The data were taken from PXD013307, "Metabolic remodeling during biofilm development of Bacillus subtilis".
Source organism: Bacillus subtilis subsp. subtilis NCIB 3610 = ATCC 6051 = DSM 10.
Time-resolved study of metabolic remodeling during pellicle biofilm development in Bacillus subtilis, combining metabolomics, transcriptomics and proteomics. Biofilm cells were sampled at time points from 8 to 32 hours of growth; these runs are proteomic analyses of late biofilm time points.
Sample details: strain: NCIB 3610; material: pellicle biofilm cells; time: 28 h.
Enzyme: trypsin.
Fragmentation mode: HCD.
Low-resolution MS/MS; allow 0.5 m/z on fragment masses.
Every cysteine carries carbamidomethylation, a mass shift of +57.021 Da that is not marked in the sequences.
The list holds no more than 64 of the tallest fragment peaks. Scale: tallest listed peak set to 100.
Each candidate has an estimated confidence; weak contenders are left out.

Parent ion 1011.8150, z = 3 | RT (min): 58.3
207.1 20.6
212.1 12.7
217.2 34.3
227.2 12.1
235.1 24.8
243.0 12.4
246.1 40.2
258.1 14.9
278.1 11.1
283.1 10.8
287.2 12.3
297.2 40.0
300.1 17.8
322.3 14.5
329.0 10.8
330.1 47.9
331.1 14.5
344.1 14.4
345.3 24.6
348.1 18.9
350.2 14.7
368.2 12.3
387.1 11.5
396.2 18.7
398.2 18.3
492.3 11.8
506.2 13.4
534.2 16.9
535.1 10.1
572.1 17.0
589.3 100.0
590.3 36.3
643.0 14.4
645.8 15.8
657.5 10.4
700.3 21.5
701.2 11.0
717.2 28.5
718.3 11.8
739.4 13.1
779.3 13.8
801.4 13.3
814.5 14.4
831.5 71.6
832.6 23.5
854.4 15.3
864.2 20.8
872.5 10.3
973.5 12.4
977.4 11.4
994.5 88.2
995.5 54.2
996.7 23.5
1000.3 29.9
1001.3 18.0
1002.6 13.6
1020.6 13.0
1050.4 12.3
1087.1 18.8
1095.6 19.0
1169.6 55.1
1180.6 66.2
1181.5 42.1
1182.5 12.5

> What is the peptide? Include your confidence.
FSLWYFRPQGDCPAQWYNQPFVAR (very strong, 99%)

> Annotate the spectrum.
{"y2 +AR": 246.1, "y3 +V": 345.3, "y4 +F": 492.3, "y5 +P": 589.3, "y6 +Q": 717.2, "y7 +N": 831.5, "y8 +Y": 994.5, "y9 +W": 1180.6, "y18²⁺": 1095.6, "b2 +FS": 235.1, "b3 +L": 348.1, "b4 +W": 534.2, "b12²⁺": 779.3, "b16²⁺": 1020.6, "y8-NH3": 977.4, "b2-H2O": 217.2, "b3-H2O": 330.1, "b14-H2O²⁺": 854.4, "a2": 207.1, "y5+i": 590.3, "y6+i": 718.3, "y7+i": 832.6, "y8+i": 995.5, "y9+i": 1181.5}

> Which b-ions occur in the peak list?
b2, b3, b4, b12 and b16.

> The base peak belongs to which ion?
At m/z 589.3 the ion is y5, which denotes the last 5 residues (PFVAR), charge 1+.

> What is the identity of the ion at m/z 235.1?
The peak at m/z 235.1 is assigned to b2, which represents the first 2 residues (FS), charge 1+.